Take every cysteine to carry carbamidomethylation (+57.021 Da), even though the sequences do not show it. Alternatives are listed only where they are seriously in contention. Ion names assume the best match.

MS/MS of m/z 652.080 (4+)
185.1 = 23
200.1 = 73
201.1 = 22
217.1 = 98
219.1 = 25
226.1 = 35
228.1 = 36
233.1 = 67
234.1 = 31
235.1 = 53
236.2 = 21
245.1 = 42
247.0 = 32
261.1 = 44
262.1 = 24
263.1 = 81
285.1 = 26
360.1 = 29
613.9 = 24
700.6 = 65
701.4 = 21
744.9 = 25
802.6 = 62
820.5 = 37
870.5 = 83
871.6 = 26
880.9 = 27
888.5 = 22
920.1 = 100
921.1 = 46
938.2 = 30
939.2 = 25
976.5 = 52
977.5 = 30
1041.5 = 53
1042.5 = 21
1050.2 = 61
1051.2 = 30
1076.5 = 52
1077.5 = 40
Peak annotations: 226.1 (y2 +AK(+8.01)), 285.1 (y5(2+) +VML), 744.9 (y12(2+)), 802.6 (y13(2+) +D), 870.5 (y14(2+) +K(+8.01)), 920.1 (y15(2+) +V), 613.9 (y15(3+)), 976.5 (y16(2+) +I), 1050.2 (y17(2+) +F), 700.6 (y17(3+)), 263.1 (b2 +FD), 235.1 (a2)
Peptide candidates:
  FDMIFIVK(+8.01)DEHNEER(+10.01)DVMLAK(+8.01), near certain, 99%
Theoretical neutral mass: 2604.2926 Da
Species: Homo sapiens
Precursor neutral mass: 2604.291 Da

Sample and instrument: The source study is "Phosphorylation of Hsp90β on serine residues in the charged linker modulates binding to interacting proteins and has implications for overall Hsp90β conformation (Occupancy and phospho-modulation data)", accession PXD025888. The origin of the sample is Homo sapiens. Instrument: Orbitrap Fusion. Low-resolution MS/MS; allow 0.5 m/z on fragment masses.